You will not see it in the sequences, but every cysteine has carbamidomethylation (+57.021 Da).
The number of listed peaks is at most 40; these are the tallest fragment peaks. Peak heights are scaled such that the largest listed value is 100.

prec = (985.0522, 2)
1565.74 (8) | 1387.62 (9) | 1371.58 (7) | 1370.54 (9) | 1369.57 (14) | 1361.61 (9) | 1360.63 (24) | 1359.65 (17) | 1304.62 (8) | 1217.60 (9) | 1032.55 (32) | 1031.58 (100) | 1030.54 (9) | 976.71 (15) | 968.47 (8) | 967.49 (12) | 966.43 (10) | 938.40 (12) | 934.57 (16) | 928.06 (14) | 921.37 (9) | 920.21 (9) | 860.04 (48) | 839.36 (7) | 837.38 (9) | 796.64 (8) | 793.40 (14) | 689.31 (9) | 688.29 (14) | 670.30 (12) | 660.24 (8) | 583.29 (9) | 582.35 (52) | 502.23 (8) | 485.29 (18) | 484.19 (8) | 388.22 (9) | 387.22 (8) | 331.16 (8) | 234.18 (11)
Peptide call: NK(+8)PGPYSSVPPPSAPPPK(+8)K(+8)
Confidence in the match: almost certain
PTMs: a heavy SILAC label on K2, a heavy SILAC label on K18 and a heavy SILAC label on K19; Precursor mass error: +0.2 ppm; Share of listed intensity explained: 70%; Taxon: Homo sapiens; Residues the ladder does not order: P3-P5, P12-A14, P17-K19
Fragment matches:
1565.74 (8) "unassigned" | 1387.62 (9) "b14+" | 1371.58 (7) "unassigned" | 1370.54 (9) "b14-H2O+ iso1" | 1369.57 (14) "b14-H2O+" | 1361.61 (9) "unassigned" | 1360.63 (24) "unassigned" | 1359.65 (17) "a14+" | 1304.62 (8) "y13+" | 1217.60 (9) "y12+" | 1032.55 (32) "y10+ iso1" | 1031.58 (100) "y10+" | 1030.54 (9) "unassigned" | 976.71 (15) "unassigned" | 968.47 (8) "unassigned" | 967.49 (12) "unassigned" | 966.43 (10) "unassigned" | 938.40 (12) "b9+" | 934.57 (16) "y9+" | 928.06 (14) "y18++" | 921.37 (9) "unassigned" | 920.21 (9) "unassigned" | 860.04 (48) "y17++" | 839.36 (7) "b8+" | 837.38 (9) "y8+" | 796.64 (8) "unassigned" | 793.40 (14) "unassigned" | 689.31 (9) "unassigned" | 688.29 (14) "unassigned" | 670.30 (12) "unassigned" | 660.24 (8) "unassigned" | 583.29 (9) "y5+ iso1" | 582.35 (52) "y5+" | 502.23 (8) "b5+" | 485.29 (18) "y4+" | 484.19 (8) "b5-H2O+" | 388.22 (9) "y3+" | 387.22 (8) "b4-H2O+" | 331.16 (8) "b3-NH3+" | 234.18 (11) "b2-NH3+"

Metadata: The origin of the sample is Homo sapiens. Source instrument: Orbitrap Fusion. Low-resolution MS/MS; allow 0.5 m/z on fragment masses.